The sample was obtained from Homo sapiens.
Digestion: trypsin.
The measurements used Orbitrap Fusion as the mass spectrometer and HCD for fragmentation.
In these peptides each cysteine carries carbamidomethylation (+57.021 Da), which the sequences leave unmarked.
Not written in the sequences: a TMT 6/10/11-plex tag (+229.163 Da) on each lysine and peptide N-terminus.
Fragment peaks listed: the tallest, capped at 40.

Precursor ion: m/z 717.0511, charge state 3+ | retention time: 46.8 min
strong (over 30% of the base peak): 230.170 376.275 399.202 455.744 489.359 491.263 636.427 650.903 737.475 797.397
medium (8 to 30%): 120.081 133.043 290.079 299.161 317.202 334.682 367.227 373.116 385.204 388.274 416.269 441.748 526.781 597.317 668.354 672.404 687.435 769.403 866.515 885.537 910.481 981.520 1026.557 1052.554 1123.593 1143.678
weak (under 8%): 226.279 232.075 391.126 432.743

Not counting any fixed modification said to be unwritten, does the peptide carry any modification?
No reportable modification.

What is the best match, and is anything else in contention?
HTEAEIAAACETFLK
Chance of being right: 0.99

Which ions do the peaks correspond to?
797.397 b5 | 399.202 b5^2+ | 376.275 y1 | 489.359 y2 | 455.744 b6^2+ | 230.170 whole tag | 491.263 b7^2+ | 636.427 y3 | 737.475 y4 | 981.520 b7 | 910.481 b6 | 1052.554 b8 | 133.043 Imm-C(cam) | 668.354 b4 | 597.317 b3 | 866.515 y5 | 334.682 b4^2+ | 1123.593 b9 | 385.204 internal-AEIA | 373.116 internal-CET-H2O | 769.403 a5 | 526.781 b8^2+ | 367.227 b1 | 290.079 internal-CE | 120.081 Imm-F | 299.161 b3^2+ | 232.075 internal-AC | 391.126 internal-CET

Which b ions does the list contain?
b1, b3, b4, b5, b6, b7, b8 and b9.

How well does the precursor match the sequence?
With a calculated m/z of 717.0503, the error comes to +1.1 ppm.

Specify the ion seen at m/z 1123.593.
m/z: 1123.593 | Ion: b9 | Description: the first 9 residues (HTEAEIAAA), charge 1+